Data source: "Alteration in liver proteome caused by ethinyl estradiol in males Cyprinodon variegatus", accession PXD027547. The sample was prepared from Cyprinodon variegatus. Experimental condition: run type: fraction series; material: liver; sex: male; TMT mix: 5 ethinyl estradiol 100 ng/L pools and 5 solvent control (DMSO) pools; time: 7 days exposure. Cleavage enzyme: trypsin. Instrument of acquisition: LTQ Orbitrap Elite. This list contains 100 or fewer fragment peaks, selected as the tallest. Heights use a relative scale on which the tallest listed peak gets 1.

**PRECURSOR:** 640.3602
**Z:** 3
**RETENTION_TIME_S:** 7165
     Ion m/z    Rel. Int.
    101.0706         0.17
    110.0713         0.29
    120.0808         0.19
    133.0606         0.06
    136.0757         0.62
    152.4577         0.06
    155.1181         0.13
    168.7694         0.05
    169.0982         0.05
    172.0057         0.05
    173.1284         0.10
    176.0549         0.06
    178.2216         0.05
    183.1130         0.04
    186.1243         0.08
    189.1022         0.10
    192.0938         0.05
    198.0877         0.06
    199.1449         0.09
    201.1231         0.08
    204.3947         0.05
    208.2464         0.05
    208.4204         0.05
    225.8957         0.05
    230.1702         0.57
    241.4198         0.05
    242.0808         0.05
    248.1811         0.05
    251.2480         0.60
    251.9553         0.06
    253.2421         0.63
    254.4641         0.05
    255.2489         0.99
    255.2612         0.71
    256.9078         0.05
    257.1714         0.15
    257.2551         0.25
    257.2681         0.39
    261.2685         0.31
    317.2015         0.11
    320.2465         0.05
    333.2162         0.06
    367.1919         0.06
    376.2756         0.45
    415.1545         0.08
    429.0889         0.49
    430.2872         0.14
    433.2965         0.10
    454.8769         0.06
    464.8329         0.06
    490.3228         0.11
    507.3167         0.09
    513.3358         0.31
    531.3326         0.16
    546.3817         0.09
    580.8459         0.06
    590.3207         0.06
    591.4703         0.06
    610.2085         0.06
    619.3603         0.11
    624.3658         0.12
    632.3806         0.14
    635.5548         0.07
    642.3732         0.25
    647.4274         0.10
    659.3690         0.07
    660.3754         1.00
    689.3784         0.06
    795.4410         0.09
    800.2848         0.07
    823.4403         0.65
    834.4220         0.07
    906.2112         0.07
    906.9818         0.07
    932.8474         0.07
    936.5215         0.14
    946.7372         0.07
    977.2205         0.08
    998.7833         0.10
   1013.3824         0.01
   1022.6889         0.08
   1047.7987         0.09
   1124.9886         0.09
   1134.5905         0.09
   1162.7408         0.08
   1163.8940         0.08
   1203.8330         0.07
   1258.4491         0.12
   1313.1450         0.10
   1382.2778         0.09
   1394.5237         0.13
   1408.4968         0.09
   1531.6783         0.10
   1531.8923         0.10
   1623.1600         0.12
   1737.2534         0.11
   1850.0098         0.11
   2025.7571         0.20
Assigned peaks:
660.38,b4
823.44,b5
136.08,immonium Y
230.17,whole tag
376.28,y1
513.34,y2
110.07,immonium H
642.37,y3
101.07,immonium Q
531.33,b3
257.17,y2 2+
936.52,b6
430.29,b2
632.38,a4
624.37,y3-H2O
317.20,b1
795.44,a5
Suggested sequence: [+229.1629]-SLTEYLQNVEHK[+229.1629]
Estimated probability: 99%
Modified residues: a TMT 6/10/11-plex tag on the N-terminus and a TMT 6/10/11-plex tag on K12; Intensity explained: 35%; Bonds covered: 9 of 11; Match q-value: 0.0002; Measured neutral mass: 1918.059 Da